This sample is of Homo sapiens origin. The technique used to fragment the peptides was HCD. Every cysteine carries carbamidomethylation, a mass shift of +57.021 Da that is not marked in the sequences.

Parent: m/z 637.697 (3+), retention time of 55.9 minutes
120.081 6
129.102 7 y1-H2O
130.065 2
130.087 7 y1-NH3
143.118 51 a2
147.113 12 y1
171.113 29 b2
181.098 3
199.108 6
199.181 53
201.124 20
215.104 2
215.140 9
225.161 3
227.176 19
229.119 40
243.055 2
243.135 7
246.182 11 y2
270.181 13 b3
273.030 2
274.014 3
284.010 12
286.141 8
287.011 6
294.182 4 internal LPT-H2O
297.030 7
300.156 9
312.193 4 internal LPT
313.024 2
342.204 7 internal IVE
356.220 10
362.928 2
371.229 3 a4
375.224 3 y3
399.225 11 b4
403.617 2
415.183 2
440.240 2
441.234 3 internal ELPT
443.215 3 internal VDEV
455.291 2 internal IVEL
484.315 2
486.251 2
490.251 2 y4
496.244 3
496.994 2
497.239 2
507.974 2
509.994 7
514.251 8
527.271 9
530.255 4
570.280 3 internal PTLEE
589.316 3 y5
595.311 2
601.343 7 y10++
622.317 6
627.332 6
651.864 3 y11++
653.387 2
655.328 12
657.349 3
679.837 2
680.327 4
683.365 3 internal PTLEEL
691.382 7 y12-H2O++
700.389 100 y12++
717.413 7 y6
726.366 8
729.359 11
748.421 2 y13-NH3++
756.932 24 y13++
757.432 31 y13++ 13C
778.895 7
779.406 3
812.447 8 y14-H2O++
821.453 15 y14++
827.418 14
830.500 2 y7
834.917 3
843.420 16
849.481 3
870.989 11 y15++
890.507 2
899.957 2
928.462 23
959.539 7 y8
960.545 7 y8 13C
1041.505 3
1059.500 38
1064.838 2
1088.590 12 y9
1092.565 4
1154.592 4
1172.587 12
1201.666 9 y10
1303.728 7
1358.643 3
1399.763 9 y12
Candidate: GIVELPTLEELKVDEVK
How sure: 99%
Other candidates: none
Mods: none
Elemental formula: C86H147N19O29
Calculated monoisotopic mass: 1910.0612 Da
Share of listed intensity explained: 47%
Bonds covered: 15 of 16
Protein: NADH dehydrogenase [ubiquinone] 1 alpha subcomplex subunit 8 (NDUFA8, P51970)